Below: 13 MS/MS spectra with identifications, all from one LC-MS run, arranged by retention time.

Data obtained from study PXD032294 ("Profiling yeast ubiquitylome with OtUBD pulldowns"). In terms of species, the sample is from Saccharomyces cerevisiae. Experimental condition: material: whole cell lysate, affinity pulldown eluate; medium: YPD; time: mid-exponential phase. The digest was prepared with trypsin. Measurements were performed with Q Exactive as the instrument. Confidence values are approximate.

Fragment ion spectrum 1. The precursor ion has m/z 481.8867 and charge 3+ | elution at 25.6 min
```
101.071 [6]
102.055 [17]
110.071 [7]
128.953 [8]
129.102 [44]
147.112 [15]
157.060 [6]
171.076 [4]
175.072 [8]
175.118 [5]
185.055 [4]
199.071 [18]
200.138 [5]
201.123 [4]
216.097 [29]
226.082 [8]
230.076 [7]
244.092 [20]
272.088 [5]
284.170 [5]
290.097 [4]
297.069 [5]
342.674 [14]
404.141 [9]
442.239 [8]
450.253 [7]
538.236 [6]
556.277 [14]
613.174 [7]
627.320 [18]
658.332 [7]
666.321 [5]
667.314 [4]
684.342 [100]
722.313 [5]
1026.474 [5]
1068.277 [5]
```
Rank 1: NESSDNIGANTGHK
ID confidence: confident
Peaks accounted for: y_1 147.112, y_2 284.170, y_4 442.239, y_5 556.277, y_6 627.320, y_7 684.342, y_7(2+) 342.674, b_2 244.092, y_1-H2O 129.102, y_7-H2O 666.321, y_7-NH3 667.314, b_2-H2O 226.082, a_2 216.097, SS-H2O internal 157.060, SS internal 175.072, DN internal 230.076, SSD-H2O internal 272.088, SSD internal 290.097, SSDN internal 404.141, immonium E 102.055, immonium H 110.071

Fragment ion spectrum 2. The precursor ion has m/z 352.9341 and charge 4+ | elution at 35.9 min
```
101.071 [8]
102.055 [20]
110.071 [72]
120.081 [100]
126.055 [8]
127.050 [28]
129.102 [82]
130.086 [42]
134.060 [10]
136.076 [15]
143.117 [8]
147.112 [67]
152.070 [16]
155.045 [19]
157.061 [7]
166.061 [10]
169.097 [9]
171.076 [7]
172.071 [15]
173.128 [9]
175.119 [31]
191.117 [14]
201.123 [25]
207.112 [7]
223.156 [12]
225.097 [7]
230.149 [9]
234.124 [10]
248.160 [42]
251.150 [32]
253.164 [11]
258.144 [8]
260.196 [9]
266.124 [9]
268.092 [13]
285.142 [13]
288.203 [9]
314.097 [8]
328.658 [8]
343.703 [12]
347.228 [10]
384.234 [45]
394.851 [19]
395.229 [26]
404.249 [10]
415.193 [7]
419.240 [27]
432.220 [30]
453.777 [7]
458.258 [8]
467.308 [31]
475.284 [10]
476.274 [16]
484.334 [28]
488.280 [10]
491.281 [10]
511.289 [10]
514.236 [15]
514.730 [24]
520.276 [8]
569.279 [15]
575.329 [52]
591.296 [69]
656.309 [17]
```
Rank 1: LLHQGGFSHQER
ID confidence: probable
Peaks accounted for: y_1 175.119, y_3 432.220, y_4 569.279, y_4(2+) 285.142, y_5 656.309, y_5(2+) 328.658, y_10(3+) 394.851, y_3-NH3 415.193, y_9-H2O(2+) 514.236, y_9-NH3(2+) 514.730, immonium Q 101.071, immonium E 102.055, immonium H 110.071, immonium F 120.081

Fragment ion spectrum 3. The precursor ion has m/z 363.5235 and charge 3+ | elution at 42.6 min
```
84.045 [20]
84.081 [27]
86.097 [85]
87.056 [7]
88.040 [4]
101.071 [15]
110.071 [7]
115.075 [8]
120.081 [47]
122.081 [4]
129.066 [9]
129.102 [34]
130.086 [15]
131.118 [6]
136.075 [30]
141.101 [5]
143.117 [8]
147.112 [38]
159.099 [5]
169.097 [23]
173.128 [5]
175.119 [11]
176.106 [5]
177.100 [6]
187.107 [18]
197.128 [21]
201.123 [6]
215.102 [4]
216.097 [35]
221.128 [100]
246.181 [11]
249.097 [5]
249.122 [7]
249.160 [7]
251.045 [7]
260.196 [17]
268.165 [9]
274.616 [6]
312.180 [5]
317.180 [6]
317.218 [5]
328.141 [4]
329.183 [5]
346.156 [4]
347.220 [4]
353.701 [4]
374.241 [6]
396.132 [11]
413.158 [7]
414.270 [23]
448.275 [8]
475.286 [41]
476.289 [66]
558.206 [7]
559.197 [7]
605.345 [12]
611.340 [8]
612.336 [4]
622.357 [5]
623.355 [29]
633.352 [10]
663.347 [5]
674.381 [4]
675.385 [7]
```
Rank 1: QHM(+15.99)YVPAVK
ID confidence: confident
Peaks accounted for: y_1 147.112, y_2 246.181, y_3 317.218, y_4 414.270, b_3 413.158, y_1-H2O 129.102, y_1-NH3 130.086, b_2-NH3 249.097, b_3-NH3 396.132, b_4-H2O 558.206, b_4-NH3 559.197, a_1 101.071, immonium Q-NH3 84.045, immonium K-NH3 84.081, immonium H 110.071, immonium Y 136.075

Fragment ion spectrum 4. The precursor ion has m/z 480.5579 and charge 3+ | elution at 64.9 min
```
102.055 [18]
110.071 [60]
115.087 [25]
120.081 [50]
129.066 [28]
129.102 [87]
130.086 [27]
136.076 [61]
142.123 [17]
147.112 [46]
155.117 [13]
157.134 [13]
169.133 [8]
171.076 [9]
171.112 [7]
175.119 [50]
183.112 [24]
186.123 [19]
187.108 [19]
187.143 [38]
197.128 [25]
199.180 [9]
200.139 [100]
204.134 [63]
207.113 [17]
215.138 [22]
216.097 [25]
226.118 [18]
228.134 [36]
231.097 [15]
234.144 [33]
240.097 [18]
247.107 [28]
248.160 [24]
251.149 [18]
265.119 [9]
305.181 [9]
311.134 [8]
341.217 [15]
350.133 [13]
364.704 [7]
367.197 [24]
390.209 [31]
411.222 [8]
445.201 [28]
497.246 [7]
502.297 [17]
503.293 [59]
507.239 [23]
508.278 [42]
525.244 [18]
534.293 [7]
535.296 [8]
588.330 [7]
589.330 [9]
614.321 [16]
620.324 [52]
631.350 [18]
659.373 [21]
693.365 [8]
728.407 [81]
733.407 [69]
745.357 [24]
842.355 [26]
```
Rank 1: TNSFDM(+15.99)PQLNTR
ID confidence: confident
Peaks accounted for: y_1 175.119, y_3 390.209, y_4 503.293, y_5 631.350, y_6 728.407, y_6(2+) 364.704, b_2 216.097, y_5-NH3 614.321, immonium F 120.081

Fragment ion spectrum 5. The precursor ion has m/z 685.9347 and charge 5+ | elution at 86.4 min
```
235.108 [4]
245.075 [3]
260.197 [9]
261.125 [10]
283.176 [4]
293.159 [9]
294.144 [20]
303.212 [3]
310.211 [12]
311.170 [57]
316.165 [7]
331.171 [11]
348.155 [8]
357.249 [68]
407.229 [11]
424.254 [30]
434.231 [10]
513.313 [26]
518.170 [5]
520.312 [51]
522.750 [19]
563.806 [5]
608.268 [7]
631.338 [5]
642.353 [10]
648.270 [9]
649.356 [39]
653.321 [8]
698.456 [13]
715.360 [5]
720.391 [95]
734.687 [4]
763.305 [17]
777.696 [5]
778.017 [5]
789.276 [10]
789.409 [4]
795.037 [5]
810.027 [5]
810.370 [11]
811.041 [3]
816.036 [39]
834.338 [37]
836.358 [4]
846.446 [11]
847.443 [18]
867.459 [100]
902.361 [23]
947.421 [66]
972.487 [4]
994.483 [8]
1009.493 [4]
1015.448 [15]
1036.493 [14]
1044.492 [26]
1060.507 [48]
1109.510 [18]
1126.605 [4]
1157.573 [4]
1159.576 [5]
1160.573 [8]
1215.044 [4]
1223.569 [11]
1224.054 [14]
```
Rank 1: VKNHLHM(+15.99)SSHQLKNEESGEEDIFAEYPIK
ID confidence: probable
Peaks accounted for: y_2 260.197, y_3 357.249, y_4 520.312, y_5 649.356, y_6 720.391, y_7 867.459, y_7(2+) 434.231, b_19(3+) 734.687, b_20(3+) 777.696, b_21(3+) 816.036, y_5-H2O 631.338, b_21-NH3(2+) 1215.044, ED internal 245.075, YP internal 261.125, FAE internal 348.155

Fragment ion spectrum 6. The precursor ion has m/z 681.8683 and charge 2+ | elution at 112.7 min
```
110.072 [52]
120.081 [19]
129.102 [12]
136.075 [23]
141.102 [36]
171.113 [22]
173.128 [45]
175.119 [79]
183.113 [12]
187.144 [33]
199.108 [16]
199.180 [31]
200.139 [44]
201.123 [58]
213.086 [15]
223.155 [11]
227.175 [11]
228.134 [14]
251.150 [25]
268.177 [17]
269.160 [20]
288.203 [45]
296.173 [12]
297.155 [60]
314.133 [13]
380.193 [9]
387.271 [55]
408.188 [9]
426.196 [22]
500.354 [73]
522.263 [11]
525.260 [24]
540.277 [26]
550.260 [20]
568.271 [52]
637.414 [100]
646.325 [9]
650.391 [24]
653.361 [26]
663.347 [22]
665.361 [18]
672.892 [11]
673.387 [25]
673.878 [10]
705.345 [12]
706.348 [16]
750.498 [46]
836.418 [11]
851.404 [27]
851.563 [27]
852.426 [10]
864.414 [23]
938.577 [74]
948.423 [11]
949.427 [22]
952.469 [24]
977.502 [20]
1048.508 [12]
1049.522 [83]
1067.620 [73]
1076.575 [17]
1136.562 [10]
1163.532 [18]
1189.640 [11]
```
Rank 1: SLLPTGEYIVDR
ID confidence: probable
Peaks accounted for: y_1 175.119, y_5 665.361, y_8 952.469, y_9 1049.522, y_9(2+) 525.260, b_2 201.123, b_2-H2O 183.113, a_2 173.128, immonium Y 136.075

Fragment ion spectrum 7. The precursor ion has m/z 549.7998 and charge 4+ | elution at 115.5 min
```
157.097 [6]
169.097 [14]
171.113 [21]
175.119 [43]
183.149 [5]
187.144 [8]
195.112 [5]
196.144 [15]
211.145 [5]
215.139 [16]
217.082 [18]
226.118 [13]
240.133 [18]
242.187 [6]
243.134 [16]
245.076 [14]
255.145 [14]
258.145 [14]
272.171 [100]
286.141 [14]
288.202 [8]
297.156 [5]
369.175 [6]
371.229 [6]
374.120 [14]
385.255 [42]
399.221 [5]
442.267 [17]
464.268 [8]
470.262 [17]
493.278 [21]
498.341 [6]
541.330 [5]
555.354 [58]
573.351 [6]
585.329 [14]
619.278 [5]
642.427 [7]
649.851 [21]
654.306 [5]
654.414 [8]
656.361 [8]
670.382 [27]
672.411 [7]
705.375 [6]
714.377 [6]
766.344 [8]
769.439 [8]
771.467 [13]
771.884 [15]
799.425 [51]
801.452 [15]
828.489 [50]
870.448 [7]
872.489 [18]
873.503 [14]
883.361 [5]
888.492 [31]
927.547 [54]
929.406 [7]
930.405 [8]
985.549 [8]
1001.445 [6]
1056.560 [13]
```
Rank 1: IKELAVDEELEKEDGLIPR
ID confidence: confident
Peaks accounted for: y_1 175.119, y_2 272.171, y_3 385.255, y_4 498.341, y_6 670.382, y_7 799.425, y_8(2+) 464.268, y_9 1056.560, y_10(2+) 585.329, y_11(2+) 649.851, y_12(2+) 714.377, y_13(2+) 771.884, b_2 242.187, b_3 371.229, b_5 555.354, b_6 654.414, b_7 769.439, y_2-NH3 255.145, y_12-H2O(2+) 705.375, AV internal 171.113, IP-CO internal 183.149, IP internal 211.145, EL-CO internal 215.139, DE-CO internal 217.082, KE-H2O internal 240.133, EL internal 243.134, DE internal 245.076, KE internal 258.145, AVD internal 286.141, DEE internal 374.120, LAVD internal 399.221, KELA internal 442.267

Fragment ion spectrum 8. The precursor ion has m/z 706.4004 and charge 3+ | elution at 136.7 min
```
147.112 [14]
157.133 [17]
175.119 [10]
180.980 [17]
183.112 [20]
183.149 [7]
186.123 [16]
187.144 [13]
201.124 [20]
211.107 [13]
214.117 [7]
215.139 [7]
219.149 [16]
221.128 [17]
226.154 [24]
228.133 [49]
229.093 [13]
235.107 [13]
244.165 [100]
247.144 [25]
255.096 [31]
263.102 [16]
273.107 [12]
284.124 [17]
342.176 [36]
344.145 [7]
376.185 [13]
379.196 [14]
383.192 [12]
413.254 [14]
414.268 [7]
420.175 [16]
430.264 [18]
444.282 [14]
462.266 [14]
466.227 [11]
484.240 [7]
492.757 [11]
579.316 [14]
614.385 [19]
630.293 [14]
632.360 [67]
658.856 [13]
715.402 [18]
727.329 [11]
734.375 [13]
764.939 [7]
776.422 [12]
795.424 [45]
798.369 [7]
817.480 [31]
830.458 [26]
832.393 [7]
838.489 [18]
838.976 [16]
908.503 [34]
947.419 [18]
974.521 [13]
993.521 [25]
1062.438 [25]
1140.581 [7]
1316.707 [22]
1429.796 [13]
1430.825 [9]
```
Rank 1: LKLDTGPIGNSLLYPTSLSK
ID confidence: probable
Peaks accounted for: y_1 147.112, y_6 632.360, y_7 795.424, y_8 908.503, b_8 838.489

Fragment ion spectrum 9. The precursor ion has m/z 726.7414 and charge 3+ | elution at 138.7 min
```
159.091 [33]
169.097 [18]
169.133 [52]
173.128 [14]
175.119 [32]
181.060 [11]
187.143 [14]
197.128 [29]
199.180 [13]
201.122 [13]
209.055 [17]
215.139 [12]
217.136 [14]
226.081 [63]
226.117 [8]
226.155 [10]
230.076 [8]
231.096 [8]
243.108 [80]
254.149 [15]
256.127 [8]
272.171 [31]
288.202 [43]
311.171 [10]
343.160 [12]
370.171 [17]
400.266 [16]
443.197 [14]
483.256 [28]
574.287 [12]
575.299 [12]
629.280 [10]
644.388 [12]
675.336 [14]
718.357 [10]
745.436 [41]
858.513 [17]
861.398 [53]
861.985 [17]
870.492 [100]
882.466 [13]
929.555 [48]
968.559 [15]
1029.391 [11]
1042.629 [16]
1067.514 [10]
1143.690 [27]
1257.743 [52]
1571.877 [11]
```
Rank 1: NQPVPASNINTLAITMLKPR
ID confidence: confident
Peaks accounted for: y_1 175.119, y_2 272.171, y_3 400.266, y_5 644.388, y_6 745.436, y_7 858.513, y_8 929.555, y_9 1042.629, y_10 1143.690, y_11 1257.743, y_14 1571.877, y_16(2+) 870.492, y_18(2+) 968.559, b_2 243.108, y_16-NH3(2+) 861.985, b_2-NH3 226.081, PA internal 169.097, PV-CO internal 169.133, TL-CO internal 187.143, PV internal 197.128, TL internal 215.139, QP internal 226.117, KP internal 226.155, PAS internal 256.127, PASN internal 370.171, PASNI internal 483.256

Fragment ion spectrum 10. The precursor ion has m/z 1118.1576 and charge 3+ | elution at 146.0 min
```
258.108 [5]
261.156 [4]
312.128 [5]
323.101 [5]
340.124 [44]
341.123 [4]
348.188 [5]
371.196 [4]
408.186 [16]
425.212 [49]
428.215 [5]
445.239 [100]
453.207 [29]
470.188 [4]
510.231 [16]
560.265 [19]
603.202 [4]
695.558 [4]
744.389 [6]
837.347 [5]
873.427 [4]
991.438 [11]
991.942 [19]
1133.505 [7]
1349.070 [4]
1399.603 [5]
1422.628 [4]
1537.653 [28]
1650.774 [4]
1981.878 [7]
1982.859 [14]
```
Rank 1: (-17.03)-QNNIGEQSM(+15.99)QELPEDQIEHEMEAIDPSNK
ID confidence: probable
Peaks accounted for: y_2 261.156, y_3 348.188, y_4 445.239, y_5 560.265, y_7 744.389, y_8 873.427, y_10 1133.505, y_12 1399.603, y_17 1981.878, y_17(2+) 991.438, b_3 340.124, b_4 453.207, b_5 510.231, y_4-NH3 428.215, y_23-NH3(2+) 1349.070, b_3-NH3 323.101, b_8-NH3 837.347, b_27-H2O(2+) 1537.653, a_3 312.128, a_4 425.212, EQ internal 258.108, PEDQ internal 470.188, y_17(2+) M+1 991.942

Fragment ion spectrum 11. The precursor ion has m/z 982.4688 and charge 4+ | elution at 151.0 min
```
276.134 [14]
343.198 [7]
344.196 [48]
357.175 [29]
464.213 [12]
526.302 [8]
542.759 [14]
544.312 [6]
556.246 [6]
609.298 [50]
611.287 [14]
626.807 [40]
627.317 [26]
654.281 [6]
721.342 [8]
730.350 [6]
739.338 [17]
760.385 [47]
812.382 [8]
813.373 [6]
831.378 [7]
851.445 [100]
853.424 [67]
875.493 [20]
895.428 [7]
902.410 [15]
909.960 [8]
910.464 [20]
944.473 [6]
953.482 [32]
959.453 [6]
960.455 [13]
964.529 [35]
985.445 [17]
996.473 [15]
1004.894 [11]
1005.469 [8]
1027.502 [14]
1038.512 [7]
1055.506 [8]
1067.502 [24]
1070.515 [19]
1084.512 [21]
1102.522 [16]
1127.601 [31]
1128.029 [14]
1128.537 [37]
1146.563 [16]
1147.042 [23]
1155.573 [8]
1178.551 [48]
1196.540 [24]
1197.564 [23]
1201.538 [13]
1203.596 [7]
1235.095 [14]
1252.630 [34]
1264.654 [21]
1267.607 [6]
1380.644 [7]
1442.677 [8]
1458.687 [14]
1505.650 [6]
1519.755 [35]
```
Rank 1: FTSQFQYTVLNEITDSM(+15.99)SLGEPSAHYLPSHQLNR
ID confidence: confident
Peaks accounted for: y_7 851.445, y_8 964.529, y_9 1127.601, y_10 1264.654, y_13 1519.755, y_13(2+) 760.385, y_15(2+) 853.424, y_16(2+) 909.960, y_17(2+) 953.482, y_19(2+) 1070.515, y_20(2+) 1128.029, y_21(2+) 1178.551, y_22(2+) 1235.095, b_4 464.213, b_5 611.287, b_6 739.338, b_7 902.410, b_9 1102.522, b_12 1458.687, y_17-H2O(2+) 944.473, y_19-CH4SO(2+) 1038.512, b_8-H2O 985.445, b_9-H2O 1084.512, QF internal 276.134, LNE internal 357.175

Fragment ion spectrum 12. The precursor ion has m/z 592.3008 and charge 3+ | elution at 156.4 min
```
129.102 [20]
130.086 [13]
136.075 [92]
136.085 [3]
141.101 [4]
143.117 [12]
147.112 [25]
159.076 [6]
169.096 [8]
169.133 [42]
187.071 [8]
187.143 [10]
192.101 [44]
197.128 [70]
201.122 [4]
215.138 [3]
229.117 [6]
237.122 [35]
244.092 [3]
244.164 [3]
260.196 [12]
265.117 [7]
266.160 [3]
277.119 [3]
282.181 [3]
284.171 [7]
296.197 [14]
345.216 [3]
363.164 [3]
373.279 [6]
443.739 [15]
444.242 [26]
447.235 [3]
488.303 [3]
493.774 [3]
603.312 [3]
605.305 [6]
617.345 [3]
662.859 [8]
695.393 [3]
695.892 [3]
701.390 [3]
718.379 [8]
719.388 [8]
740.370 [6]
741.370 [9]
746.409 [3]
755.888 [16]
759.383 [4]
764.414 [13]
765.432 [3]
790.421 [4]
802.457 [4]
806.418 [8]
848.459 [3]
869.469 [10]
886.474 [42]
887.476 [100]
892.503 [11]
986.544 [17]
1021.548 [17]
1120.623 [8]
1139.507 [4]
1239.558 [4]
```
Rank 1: YTGEGFVEKFEDILK
ID confidence: confident
Peaks accounted for: y_1 147.112, y_2 260.196, y_3 373.279, y_3(2+) 187.143, y_4 488.303, y_5 617.345, y_6 764.414, y_7 892.503, y_8 1021.548, y_9 1120.623, y_11(2+) 662.859, y_13(2+) 755.888, y_14(2+) 806.418, b_2 265.117, y_1-H2O 129.102, y_1-NH3 130.086, y_6-H2O 746.409, y_12-H2O(2+) 718.379, a_2 237.122, GEG internal 244.092, immonium Y 136.075

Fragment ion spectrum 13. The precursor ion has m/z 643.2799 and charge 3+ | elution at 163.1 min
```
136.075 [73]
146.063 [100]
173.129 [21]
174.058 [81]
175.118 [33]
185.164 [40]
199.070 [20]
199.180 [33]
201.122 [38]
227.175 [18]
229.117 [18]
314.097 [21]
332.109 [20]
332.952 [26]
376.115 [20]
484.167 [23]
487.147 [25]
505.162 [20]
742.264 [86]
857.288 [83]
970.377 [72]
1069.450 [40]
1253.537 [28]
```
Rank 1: (+42.01)-MDSEVAALVIDNGSGMC(+45.99)K
ID confidence: probable
Peaks accounted for: y_4 484.167, y_7 742.264, y_8 857.288, y_9 970.377, y_10 1069.450, b_1 174.058, b_3 376.115, b_4 505.162, b_4-H2O 487.147, a_1 146.063, EV-CO internal 201.122, EV internal 229.117, DSE-H2O internal 314.097, DSE internal 332.109